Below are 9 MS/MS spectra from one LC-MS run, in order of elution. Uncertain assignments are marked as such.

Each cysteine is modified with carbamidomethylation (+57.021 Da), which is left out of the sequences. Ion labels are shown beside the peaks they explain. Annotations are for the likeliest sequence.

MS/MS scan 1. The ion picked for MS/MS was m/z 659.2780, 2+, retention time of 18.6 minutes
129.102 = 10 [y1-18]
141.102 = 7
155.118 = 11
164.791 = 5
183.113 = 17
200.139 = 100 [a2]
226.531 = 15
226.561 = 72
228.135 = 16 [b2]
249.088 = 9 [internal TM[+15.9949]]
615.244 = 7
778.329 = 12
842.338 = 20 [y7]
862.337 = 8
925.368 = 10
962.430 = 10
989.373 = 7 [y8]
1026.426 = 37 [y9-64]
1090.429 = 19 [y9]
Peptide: NITM[+15.9949]TNMDM[+15.9949]SK (toss-up); else NITM[+15.9949]TNM[+15.9949]DMSK (toss-up)
Same sequence; the site is what is uncertain.

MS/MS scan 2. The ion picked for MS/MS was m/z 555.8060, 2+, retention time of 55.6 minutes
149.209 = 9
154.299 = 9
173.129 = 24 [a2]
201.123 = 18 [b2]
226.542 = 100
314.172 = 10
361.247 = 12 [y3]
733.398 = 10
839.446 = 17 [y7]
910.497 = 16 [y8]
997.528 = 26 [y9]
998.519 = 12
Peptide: ISASIYDTLK (very likely)

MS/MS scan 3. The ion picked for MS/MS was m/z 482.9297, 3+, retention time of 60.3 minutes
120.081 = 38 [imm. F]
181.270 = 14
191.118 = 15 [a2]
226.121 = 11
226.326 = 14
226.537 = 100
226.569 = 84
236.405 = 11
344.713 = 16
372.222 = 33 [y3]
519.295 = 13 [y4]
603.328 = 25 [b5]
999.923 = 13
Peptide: AFIRDIPDFPQK (very likely)

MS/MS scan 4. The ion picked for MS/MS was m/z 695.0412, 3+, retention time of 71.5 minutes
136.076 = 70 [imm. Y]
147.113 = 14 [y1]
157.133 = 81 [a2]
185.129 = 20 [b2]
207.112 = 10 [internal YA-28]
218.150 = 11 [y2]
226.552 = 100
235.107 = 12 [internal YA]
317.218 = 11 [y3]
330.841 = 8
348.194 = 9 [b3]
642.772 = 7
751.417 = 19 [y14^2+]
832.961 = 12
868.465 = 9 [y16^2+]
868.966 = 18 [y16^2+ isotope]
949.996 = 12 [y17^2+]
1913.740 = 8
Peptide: AIYAYTNDLSKDNILAVAK (very likely)

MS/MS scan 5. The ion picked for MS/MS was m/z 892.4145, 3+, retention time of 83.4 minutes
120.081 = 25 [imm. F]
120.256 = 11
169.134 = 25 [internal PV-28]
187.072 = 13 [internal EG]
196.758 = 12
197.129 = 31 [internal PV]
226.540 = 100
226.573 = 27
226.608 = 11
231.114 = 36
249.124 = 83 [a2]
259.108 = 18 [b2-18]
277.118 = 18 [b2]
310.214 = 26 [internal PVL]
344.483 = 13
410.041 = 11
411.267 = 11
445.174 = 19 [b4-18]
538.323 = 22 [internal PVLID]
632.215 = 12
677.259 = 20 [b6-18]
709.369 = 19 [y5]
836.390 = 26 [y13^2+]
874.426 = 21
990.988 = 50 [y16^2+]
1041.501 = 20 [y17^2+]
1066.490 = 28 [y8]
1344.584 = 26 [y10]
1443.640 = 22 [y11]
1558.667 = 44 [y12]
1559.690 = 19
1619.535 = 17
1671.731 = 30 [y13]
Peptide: EFEGMTPVLIDVYDQNDNRYEK (very likely)

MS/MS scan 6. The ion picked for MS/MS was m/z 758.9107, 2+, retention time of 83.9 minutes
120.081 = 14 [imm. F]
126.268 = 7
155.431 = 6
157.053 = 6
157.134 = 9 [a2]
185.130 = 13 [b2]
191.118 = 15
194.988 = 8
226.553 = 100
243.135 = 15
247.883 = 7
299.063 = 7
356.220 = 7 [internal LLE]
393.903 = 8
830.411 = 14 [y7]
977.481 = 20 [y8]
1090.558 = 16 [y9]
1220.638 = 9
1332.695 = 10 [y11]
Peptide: ALLELFNANNEIR (very likely)

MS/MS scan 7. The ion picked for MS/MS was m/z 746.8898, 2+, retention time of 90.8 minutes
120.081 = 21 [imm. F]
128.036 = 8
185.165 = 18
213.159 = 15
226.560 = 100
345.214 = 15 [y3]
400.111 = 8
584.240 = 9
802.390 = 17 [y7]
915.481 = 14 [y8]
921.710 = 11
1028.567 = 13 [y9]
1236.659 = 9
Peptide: LGFM[+15.9949]LLDLNDPTK (very likely)

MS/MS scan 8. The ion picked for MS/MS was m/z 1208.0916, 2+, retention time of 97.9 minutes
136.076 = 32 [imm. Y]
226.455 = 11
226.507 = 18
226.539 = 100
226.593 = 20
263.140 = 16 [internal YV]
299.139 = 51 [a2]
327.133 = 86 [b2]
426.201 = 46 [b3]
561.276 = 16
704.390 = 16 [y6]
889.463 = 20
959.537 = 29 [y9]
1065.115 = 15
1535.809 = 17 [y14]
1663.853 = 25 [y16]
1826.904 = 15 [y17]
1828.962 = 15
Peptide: YYVYYGAADNYIALATIDVEK (very likely)

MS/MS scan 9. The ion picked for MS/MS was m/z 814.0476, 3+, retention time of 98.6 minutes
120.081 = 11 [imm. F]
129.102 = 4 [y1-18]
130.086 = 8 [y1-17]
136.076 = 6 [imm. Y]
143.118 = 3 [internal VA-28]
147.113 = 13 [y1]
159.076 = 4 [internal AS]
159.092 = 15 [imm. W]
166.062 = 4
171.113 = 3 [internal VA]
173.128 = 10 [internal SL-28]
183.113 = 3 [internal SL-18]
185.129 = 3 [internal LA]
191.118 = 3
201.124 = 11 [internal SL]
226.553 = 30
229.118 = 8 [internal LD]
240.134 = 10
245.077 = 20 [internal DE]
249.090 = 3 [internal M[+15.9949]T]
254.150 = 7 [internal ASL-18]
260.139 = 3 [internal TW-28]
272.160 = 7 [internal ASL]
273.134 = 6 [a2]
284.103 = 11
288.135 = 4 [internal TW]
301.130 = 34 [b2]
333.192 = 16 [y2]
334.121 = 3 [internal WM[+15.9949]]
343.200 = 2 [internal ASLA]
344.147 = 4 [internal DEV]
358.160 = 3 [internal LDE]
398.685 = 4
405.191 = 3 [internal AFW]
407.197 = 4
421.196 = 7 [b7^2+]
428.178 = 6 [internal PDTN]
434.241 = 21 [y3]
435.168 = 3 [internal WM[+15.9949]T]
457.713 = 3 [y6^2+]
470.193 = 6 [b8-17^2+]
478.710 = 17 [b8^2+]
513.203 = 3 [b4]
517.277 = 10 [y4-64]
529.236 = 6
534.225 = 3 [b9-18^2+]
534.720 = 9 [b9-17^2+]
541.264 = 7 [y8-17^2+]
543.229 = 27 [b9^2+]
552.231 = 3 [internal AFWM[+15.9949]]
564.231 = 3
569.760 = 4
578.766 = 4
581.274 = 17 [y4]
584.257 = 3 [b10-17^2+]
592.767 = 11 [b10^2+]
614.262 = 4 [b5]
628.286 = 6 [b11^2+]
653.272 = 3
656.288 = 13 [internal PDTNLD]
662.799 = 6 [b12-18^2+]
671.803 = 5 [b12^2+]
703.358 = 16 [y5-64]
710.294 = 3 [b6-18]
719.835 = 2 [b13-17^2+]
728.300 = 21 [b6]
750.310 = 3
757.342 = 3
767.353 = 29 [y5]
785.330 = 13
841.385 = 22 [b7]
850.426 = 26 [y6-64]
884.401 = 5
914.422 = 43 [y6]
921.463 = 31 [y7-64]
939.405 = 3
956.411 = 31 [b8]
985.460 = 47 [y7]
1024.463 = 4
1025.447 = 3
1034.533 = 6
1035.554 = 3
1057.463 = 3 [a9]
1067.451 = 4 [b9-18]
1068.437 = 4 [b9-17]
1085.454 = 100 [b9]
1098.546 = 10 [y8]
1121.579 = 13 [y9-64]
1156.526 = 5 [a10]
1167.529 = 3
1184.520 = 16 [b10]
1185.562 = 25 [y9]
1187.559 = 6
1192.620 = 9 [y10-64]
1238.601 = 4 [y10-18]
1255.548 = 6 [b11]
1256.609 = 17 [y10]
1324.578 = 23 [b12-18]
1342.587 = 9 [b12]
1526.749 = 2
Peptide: YHPDTNLDEVASLAFWM[+15.9949]TWK (near certain)

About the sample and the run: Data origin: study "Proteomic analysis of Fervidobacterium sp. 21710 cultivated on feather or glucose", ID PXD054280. Proteins extracted by bead-beating, short SDS-PAGE migration, single band excised, cysteines alkylated, trypsin digestion; peptides analysed on Orbitrap Exploris 480 in data-dependent mode; spectral counting. Conditions of this sample: organism: Fervidobacterium sp; strain: DSM 21710; genome: CP126500. Protease used: trypsin. The mass spectrometer was Orbitrap Exploris 480.